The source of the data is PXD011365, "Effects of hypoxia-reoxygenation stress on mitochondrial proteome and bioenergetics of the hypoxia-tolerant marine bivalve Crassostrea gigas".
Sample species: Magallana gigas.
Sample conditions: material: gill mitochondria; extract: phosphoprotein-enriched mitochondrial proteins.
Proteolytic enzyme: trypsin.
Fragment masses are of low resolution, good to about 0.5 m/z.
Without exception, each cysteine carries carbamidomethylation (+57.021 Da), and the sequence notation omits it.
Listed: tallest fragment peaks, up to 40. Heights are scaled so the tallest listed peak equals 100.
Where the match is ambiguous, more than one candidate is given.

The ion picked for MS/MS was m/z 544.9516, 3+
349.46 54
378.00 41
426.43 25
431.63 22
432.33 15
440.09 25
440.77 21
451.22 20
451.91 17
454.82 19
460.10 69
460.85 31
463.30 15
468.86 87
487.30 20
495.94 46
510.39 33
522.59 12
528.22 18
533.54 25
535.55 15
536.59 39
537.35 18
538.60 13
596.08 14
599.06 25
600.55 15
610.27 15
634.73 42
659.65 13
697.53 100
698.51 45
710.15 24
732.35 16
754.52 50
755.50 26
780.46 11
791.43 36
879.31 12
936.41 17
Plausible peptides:
1) CAKEENFGPIAGVIK [0.90]
Modified residues: only the fixed ones
Elemental formula: C72H117N19O22S
Monoisotopic mass: 1631.8341 Da
Mass error: -0.7 ppm
Explained intensity: 45%
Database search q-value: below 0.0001
Precursor neutral mass: 1631.833 Da
Order not shown by the fragments: C1-N6, P9-I10, A11-K15
Assignments: 349.46 [y7++], 378.00 [y8++], 440.09 [b7++], 451.22 [y9++], 468.86 [b8++], 487.30 [y5], 600.55 [y6 or b11-H2O++], 697.53 [y7], 698.51 [y7 M+1], 732.35 [b6], 754.52 [y8], 755.50 [y8 M+1], 879.31 [b7], 936.41 [b8]